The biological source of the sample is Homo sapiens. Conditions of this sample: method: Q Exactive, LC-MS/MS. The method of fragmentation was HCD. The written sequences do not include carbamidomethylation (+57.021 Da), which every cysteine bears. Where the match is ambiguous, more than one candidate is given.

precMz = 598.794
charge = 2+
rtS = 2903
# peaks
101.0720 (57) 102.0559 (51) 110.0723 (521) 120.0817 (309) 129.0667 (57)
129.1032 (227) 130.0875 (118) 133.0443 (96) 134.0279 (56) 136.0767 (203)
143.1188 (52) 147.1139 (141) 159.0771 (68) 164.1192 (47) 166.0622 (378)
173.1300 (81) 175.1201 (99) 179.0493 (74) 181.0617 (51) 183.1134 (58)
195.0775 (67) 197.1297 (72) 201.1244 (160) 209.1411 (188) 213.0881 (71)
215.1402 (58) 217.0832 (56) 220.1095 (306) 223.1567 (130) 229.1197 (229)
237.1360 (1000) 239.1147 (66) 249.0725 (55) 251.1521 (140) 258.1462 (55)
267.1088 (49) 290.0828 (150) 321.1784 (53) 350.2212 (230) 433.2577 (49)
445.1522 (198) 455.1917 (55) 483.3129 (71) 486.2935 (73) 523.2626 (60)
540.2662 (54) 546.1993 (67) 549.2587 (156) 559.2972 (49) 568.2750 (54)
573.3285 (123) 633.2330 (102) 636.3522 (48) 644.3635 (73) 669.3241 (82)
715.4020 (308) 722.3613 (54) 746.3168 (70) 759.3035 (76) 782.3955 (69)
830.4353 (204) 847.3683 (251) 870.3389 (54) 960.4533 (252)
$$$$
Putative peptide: VHITLSTHEC
Probability: 99%
Formula: C50H81N15O17S; Backbone bonds with an ion: 8 of 9; Protein: Pterin-4-alpha-carbinolamine dehydratase (PCBD1, P61457); Protein's organism: Homo sapiens; Observed mass: 1195.573 Da
Ion assignments: {"y1": 179.0493, "y3": 445.1522, "y4": 546.1993, "y5": 633.2330, "y6": 746.3168, "y7": 847.3683, "y8": 960.4533, "y9 2+": 549.2587, "b2": 237.1360, "b3": 350.2212, "y2-H2O": 290.0828, "b4-H2O": 433.2577, "a2": 209.1411, "STHE internal": 455.1917, "Imm-E": 102.0559, "Imm-H": 110.0723, "Imm-C(cam)": 133.0443}